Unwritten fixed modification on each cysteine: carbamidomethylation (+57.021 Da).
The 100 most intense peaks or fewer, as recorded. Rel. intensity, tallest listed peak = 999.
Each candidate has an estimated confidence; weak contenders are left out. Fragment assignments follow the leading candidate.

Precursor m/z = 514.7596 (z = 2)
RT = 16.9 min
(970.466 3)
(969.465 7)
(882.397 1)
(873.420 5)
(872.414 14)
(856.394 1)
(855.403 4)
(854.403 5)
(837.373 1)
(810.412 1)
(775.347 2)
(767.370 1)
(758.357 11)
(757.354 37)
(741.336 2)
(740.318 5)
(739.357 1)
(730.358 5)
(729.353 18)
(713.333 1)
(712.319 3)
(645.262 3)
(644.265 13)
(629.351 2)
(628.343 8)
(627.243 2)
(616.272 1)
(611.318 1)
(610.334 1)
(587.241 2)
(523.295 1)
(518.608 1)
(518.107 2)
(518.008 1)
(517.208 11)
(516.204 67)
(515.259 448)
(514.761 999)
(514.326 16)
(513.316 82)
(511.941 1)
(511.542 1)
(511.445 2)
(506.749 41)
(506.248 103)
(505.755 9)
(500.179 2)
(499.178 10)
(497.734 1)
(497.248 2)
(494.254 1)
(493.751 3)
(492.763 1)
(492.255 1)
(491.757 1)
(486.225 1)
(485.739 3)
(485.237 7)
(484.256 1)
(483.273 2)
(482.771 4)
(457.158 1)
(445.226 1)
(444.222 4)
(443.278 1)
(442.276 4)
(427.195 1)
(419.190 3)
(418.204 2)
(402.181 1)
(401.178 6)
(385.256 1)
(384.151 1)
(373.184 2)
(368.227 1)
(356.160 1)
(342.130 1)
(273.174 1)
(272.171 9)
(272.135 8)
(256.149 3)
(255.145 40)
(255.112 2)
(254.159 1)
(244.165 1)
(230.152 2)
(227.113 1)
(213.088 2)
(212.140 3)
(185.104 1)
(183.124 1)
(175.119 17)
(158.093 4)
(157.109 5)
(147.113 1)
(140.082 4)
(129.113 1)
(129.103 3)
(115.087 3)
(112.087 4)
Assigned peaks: Imm-R-NH3 at 112.09 | a1 at 129.11 | y1-H2O at 157.11 | y1-NH3 at 158.09 | y1 at 175.12 | y2-H2O at 254.16 | b2-NH3 at 255.11 | y2-NH3 at 255.15 | y2-NH3 isotope at 256.15 | b2 at 272.14 | y2 at 272.17 | y2 isotope at 273.17 | y3-NH3 at 368.23 | a3 at 373.18 | b3-NH3 at 384.15 | y3 at 385.26 | b3 at 401.18 | b3 isotope at 402.18 | b8-NH3++ at 419.19 | y4 at 442.28 | y4 isotope at 443.28 | b4-NH3 at 499.18 | b4-NH3 isotope at 500.18 | p-H2O++ at 505.76 | p-NH3++ at 506.25 | p-NH3++ isotope at 506.75 | p++ at 514.76 | p++ isotope at 515.26 | b5 at 587.24 | y6-H2O at 610.33 | y6-NH3 at 611.32 | a6 at 616.27 | b6-NH3 at 627.24 | y6 at 628.34 | y6 isotope at 629.35 | b6 at 644.27 | a7 at 729.35 | a7 isotope at 730.36 | b7-NH3 at 740.32 | b7 at 757.35 | b7 isotope at 758.36 | b8-NH3 at 837.37 | b8 at 854.40 | b8 isotope at 855.40 | y8 at 872.41 | y8 isotope at 873.42
Likeliest peptide: RDEDAGLPR
Chance of being right: 99%
Other possibilities: -
Modifications: none; Chemical formula: C41H69N15O16; Error: -0.0 ppm; Explained intensity: 87%; Measured neutral mass: 1027.505 Da

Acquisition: The sample: run type: standard. Fragmentation | HCD. These are synthetic peptides, not a digest.